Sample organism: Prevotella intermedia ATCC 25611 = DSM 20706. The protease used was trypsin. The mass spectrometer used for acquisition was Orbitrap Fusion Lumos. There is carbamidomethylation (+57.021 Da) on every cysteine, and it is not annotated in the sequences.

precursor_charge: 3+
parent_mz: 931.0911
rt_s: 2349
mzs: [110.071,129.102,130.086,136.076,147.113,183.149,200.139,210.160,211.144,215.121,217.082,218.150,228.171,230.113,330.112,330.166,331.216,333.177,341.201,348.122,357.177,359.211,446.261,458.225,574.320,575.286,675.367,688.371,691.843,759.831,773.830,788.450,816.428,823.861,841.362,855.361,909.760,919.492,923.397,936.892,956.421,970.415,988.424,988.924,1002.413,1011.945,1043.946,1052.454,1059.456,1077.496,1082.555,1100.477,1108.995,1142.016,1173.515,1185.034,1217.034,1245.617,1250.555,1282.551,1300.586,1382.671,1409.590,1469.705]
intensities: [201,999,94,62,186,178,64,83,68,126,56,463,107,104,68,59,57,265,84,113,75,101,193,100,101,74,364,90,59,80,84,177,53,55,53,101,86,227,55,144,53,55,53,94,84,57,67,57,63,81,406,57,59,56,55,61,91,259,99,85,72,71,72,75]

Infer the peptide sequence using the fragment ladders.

A precursor at m/z 931.0911 with charge 3+ means a neutral mass of 2790.251 Da.

y ladder, read from the C-terminal end, beginning with water plus a proton (19.018):
y1 147.113: +128.095 = K
y2 218.150: +71.037 = A
y3 333.177: +115.027 = D
y4 446.261: +113.084 = L/I
y5 574.320: +128.059 = Q
y6 675.367: +101.047 = T
y7 788.450: +113.083 = L/I
y8 919.492: +131.042 = M
y9 1082.555: +163.063 = Y
y10 1245.617: +163.062 = Y
y11 1382.671: +137.054 = H
y12 1469.705: +87.034 = S
Gap between the last y ion and the whole peptide (MH+): 1321.55 = a gap, not read here

b ladder from the N-terminus, baseline proton = 1.007:
b2 228.171: +227.164 = a gap (could be K + V, in either order)
b3 359.211: +131.040 = M
b5 575.286: +216.075 = a gap (could be D + T, or E + S, in either order)
b6 688.371: +113.085 = L/I
b7 816.428: +128.057 = Q
b? 1409.590: +593.162 = a gap, not read here

Given the precursor mass, the b ion at 816.428 and the y ion at 1469.705 break bonds that are 506.13 apart: a gap, not read here

Sequence with mass gaps: [227.164 Da]M[216.075 Da]LQ[506.13 Da]SHYYMLTQLDAK. Any L could be I.

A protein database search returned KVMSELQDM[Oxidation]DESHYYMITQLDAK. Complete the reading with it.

227.164 Da is KV, whose residues add up to 227.163.
216.075 Da is SE, whose residues add up to 216.075.
506.13 Da is DM[Oxidation]DE, whose residues add up to 506.132.
Total: 2790.255 Da calculated, 2790.251 Da from the precursor.

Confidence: 99%
Fragment ions:
110.071	imm. H
129.102	y1-H2O
130.086	y1-NH3
136.076	imm. Y
147.113	y1
200.139	y2-H2O
210.160	b2-H2O
211.144	b2-NH3
215.121	y4-NH3^2
217.082	int SE
218.150	y2
228.171	b2
230.113	int TQ
330.112	int MSE-H2O
330.166	int SEL
331.216	a3
333.177	y3
341.201	b3-H2O
348.122	int MSE
357.177	int LQD
359.211	b3
446.261	y4
458.225	int SELQ
574.320	y5
575.286	b5
675.367	y6
688.371	b6
691.843	y11^2
773.830	b13^2
788.450	y7
816.428	b7
855.361	b14^2
909.760	precursor-CH4SO^3
919.492	y8
936.892	b15^2
956.421	y16-CH4SO^2
988.424	y16^2
988.924	y16^2 13C
1002.413	b16^2
1043.946	y17-NH3^2
1052.454	y17^2
1082.555	y9
1100.477	b18-H2O^2
1108.995	y18^2
1173.515	b19^2
1185.034	y20-CH4SO^2
1217.034	y20^2
1245.617	y10
1250.555	y21-CH4SO^2
1282.551	y21^2
1382.671	y11
1409.590	b12
1469.705	y12